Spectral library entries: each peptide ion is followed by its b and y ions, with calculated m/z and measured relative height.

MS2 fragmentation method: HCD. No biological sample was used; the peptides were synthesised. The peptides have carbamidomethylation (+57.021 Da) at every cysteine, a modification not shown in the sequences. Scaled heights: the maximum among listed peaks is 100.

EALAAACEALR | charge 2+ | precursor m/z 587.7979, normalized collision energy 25
175.1190 = 8 = y1
201.0870 = 49 = b2
288.2030 = 7 = y2
314.1711 = 36 = b3
324.6603 = 2 = y5 2+
359.2401 = 8 = y3
360.1789 = 3 = y6 2+
385.2082 = 16 = b4
395.6974 = 8 = y7 2+
431.2160 = 12 = y8 2+
456.2453 = 11 = b5
487.7580 = 25 = y9 2+
488.2827 = 7 = y4
523.2766 = 1 = y10 2+
527.2824 = 4 = b6
648.3134 = 45 = y5
687.3130 = 1 = b7
719.3505 = 89 = y6
790.3876 = 100 = y7
816.3557 = 1 = b8
861.4247 = 68 = y8
887.3928 = 1 = b9
974.5088 = 13 = y9
1000.4768 = 1 = b10
1045.5459 = 1 = y10

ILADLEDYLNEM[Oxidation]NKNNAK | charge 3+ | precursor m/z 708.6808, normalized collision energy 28
147.1128 = 27 = y1
218.1499 = 8 = y2
227.1754 = 84 = b2
298.2125 = 9 = b3
413.2395 = 11 = b4
596.2930 = 6 = y10 2+
677.8246 = 22 = y11 2+
735.3381 = 24 = y12 2+
799.8594 = 24 = y13 2+
835.4091 = 8 = y7
856.4014 = 30 = y14 2+
913.9149 = 30 = y15 2+
949.4335 = 100 = y16 2+
1005.9755 = 10 = y17 2+
1078.4946 = 7 = y9
1191.5786 = 9 = y10

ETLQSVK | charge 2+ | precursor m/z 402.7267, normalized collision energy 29
147.1128 = 91 = y1
231.0975 = 7 = b2
246.1812 = 23 = y2
287.6816 = 16 = y5 2+
333.2133 = 100 = y3
338.2054 = 2 = y6 2+
461.2718 = 74 = y4
574.3559 = 77 = y5
675.4036 = 12 = y6

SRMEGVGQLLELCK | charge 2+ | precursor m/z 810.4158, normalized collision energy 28
147.1128 = 25 = y1
244.1404 = 5 = b2
307.1435 = 100 = y2
375.1809 = 3 = b3
420.2275 = 57 = y3
479.7424 = 15 = b9 2+
504.2235 = 22 = b4
536.2844 = 11 = b10 2+
549.2701 = 42 = y4
561.2449 = 5 = b5
600.8057 = 27 = b11 2+
657.3477 = 7 = b12 2+
660.3134 = 21 = b6
662.3542 = 21 = y5
717.3348 = 6 = b7
737.3630 = 5 = b13 2+
775.4382 = 13 = y6
845.3934 = 28 = b8
958.4775 = 38 = b9
960.5182 = 19 = y8
1071.5615 = 48 = b10
1116.6082 = 18 = y10
1200.6041 = 90 = b11
1245.6508 = 4 = y11
1313.6882 = 70 = b12
1376.6913 = 6 = y12
1473.7189 = 27 = b13

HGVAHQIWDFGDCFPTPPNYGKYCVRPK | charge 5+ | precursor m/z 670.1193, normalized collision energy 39
147.1128 = 11 = y1
167.1165 = 3 = y4 3+
195.0876 = 17 = b2
244.1656 = 18 = y2
251.6297 = 6 = b5 2+
294.1561 = 13 = b3
315.6590 = 66 = b6 2+
365.1932 = 20 = b4
372.2010 = 33 = b7 2+
400.2667 = 12 = y3
411.7182 = 2 = y6 2+
461.2397 = 4 = y11 3+
465.2407 = 10 = b8 2+
475.7657 = 3 = y7 2+
493.5906 = 15 = y12 3+
499.3351 = 7 = y4
502.2521 = 29 = b5
504.2764 = 5 = y8 2+
522.7542 = 92 = b9 2+
585.8080 = 5 = y9 2+
596.2883 = 14 = b10 2+
624.7991 = 17 = b11 2+
630.3107 = 27 = b6
642.8295 = 10 = y10 2+
659.3657 = 18 = y5
682.3126 = 20 = b12 2+
691.3559 = 44 = y11 2+
739.8823 = 100 = y12 2+
743.3947 = 28 = b7
762.3279 = 3 = b13 2+
790.4061 = 3 = y13 2+
822.4291 = 24 = y6
838.9325 = 3 = y14 2+
929.4741 = 7 = b8
950.5240 = 6 = y7
1007.5455 = 20 = y8
1044.5010 = 10 = b9
1170.6088 = 10 = y9
1191.5695 = 3 = b10
1284.6517 = 10 = y10
1363.6178 = 5 = b12
1381.7045 = 24 = y11
1478.7573 = 4 = y12

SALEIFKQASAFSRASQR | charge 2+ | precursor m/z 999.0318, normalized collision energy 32
159.0764 = 14 = b2
175.1190 = 62 = y1
272.1605 = 51 = b3
303.1775 = 7 = y2
390.2096 = 10 = y3
401.2031 = 100 = b4
461.2467 = 19 = y4
514.2871 = 24 = b5
661.3555 = 10 = b6
668.8577 = 18 = y12 2+
742.3918 = 15 = y13 2+
798.9339 = 41 = y14 2+
863.4552 = 10 = y15 2+
917.5091 = 12 = b8
919.9972 = 8 = y16 2+
988.5462 = 16 = b9

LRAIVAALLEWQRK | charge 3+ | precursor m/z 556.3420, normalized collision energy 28
147.1128 = 55 = y1
309.1795 = 24 = y4 2+
348.2318 = 32 = b7 2+
373.7008 = 14 = y5 2+
404.7738 = 16 = b8 2+
430.2429 = 43 = y6 2+
431.2725 = 17 = y3
461.3158 = 15 = b9 2+
486.7849 = 24 = y7 2+
617.3518 = 57 = y4
624.4191 = 20 = b6
695.4563 = 100 = b7
746.3944 = 83 = y5
808.5403 = 84 = b8
859.4785 = 62 = y6
1050.6670 = 16 = b10

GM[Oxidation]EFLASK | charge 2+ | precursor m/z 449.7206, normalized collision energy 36
147.1128 = 51 = y1
205.0641 = 33 = b2
234.1448 = 100 = y2
305.1819 = 87 = y3
334.1067 = 12 = b3
418.2660 = 43 = y4
481.1751 = 1 = b4
565.3344 = 31 = y5
694.3770 = 37 = y6

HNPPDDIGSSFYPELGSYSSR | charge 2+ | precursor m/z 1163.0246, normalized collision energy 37
175.1190 = 11 = y1
252.1091 = 100 = b2
262.1510 = 4 = y2
349.1830 = 6 = y3
512.2463 = 5 = y4
599.2784 = 6 = y5
656.2998 = 20 = y6
676.2686 = 3 = b6
769.3839 = 30 = y7
898.4265 = 9 = y8
988.9367 = 2 = b18 2+
988.9473 = 2 = y18 2+
995.4792 = 83 = y9
1020.4381 = 2 = b10
1037.4736 = 38 = y19 2+
1158.5426 = 23 = y10
1305.6110 = 16 = y11
1392.6431 = 16 = y12
1479.6750 = 10 = y13
1536.6965 = 38 = y14
1649.7805 = 22 = y15
1764.8075 = 10 = y16
1879.8345 = 4 = y17
1976.8661 = 11 = b18
1976.8872 = 11 = y18

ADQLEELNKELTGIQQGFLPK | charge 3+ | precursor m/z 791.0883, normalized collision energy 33
147.1128 = 13 = y1
187.0713 = 17 = b2
244.1656 = 100 = y2
315.1299 = 50 = b3
357.2496 = 24 = y3
409.2320 = 4 = y7 2+
428.2140 = 14 = b4
504.3181 = 5 = y4
521.2642 = 4 = b9 2+
557.2566 = 12 = b5
561.3395 = 20 = y5
585.7855 = 5 = b10 2+
686.2991 = 8 = b6
689.3981 = 23 = y6
692.8514 = 3 = b12 2+
721.3621 = 4 = b13 2+
729.9194 = 3 = y13 2+
786.9409 = 5 = y14 2+
799.3832 = 10 = b7
817.4567 = 36 = y7
843.4828 = 5 = y15 2+
908.0042 = 10 = y16 2+
930.5407 = 9 = y8
934.4734 = 3 = b17 2+
972.5255 = 15 = y17 2+
987.5622 = 36 = y9
1029.0675 = 9 = y18 2+
1088.6099 = 32 = y10
1170.5637 = 20 = b10
1201.6940 = 11 = y11
1283.6478 = 8 = b11
1330.7366 = 10 = y12
1384.6954 = 4 = b12
1458.8315 = 3 = y13
1554.8010 = 3 = b14
1682.8595 = 3 = b15

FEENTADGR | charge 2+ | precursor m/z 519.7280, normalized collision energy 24
232.1404 = 16 = y2
277.1183 = 79 = b2
347.1674 = 30 = y3
381.6725 = 4 = y7 2+
406.1609 = 14 = b3
418.2045 = 27 = y4
446.1938 = 4 = y8 2+
519.2521 = 25 = y5
621.2515 = 3 = b5
633.2951 = 34 = y6
692.2886 = 3 = b6
762.3376 = 100 = y7
891.3802 = 14 = y8

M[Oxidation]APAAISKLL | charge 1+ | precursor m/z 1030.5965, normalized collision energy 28
219.0798 = 5 = b2
245.1860 = 1 = y2
316.1326 = 3 = b3
373.2809 = 10 = y3
387.1697 = 13 = b4
458.2068 = 54 = b5
460.3130 = 24 = y4
571.2908 = 83 = b6
573.3970 = 13 = y5
644.4341 = 12 = y6
658.3229 = 26 = b7
786.4178 = 36 = b8
812.5240 = 65 = y8
883.5612 = 3 = y9
899.5019 = 100 = b9

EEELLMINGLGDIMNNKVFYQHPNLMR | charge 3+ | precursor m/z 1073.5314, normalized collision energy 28
175.1190 = 100 = y1
259.0925 = 44 = b2
388.1351 = 94 = b3
501.2191 = 67 = b4
614.3032 = 39 = b5
630.3392 = 95 = y5
745.3437 = 24 = b6
767.3981 = 47 = y6
896.4427 = 24 = y14 2+
952.9847 = 32 = y15 2+
1010.4982 = 33 = y16 2+
1039.0089 = 56 = y17 2+
1058.5200 = 52 = y8
1124.0618 = 52 = y19 2+
1142.5762 = 23 = b10
1181.0831 = 87 = y20 2+
1205.5884 = 66 = y9
1237.6252 = 87 = y21 2+
1295.1274 = 25 = b22 2+
1303.1454 = 77 = y22 2+
1304.6569 = 31 = y10
1359.6875 = 53 = y23 2+
1791.8782 = 25 = y14

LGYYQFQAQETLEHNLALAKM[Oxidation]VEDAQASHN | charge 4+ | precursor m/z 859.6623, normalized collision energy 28
133.0608 = 3 = y1
171.1128 = 18 = b2
270.1197 = 39 = y2
334.1761 = 100 = b3
357.1517 = 24 = y3
428.1888 = 19 = y4
497.2395 = 16 = b4
556.2474 = 8 = y5
559.2325 = 10 = y10 2+
622.3038 = 7 = y17 3+
623.2800 = 21 = y11 2+
625.2980 = 21 = b5
627.2845 = 34 = y6
658.7986 = 13 = y12 2+
665.3181 = 3 = y18 3+
703.0128 = 4 = y19 3+
715.3406 = 12 = y13 2+
736.6953 = 6 = y20 3+
742.3115 = 27 = y7
750.8592 = 8 = y14 2+
772.3665 = 15 = b6
779.7095 = 5 = y21 3+
807.4012 = 11 = y15 2+
822.3957 = 10 = y22 3+
822.7422 = 9 = b21 3+
846.0747 = 31 = y23 3+
864.4227 = 12 = y16 2+
871.3541 = 28 = y8
888.7609 = 21 = y24 3+
900.4250 = 6 = b7
932.9521 = 17 = y17 2+
937.7838 = 60 = y25 3+
968.4654 = 5 = b16 2+
970.4225 = 32 = y9
980.4699 = 22 = y26 3+
997.4734 = 16 = y18 2+
1003.9839 = 5 = b17 2+
1034.8243 = 11 = y27 3+
1054.0155 = 8 = y19 2+
1089.1788 = 3 = y28 3+
1096.0446 = 8 = b19 2+
1104.5393 = 18 = y20 2+
1117.4579 = 21 = y10
1160.0920 = 4 = b20 2+
1169.0607 = 15 = y21 2+
1233.0898 = 11 = y22 2+
1245.5529 = 8 = y11
1268.6084 = 15 = y23 2+
1316.5900 = 5 = y12
1332.6377 = 7 = y24 2+
1406.1720 = 5 = y25 2+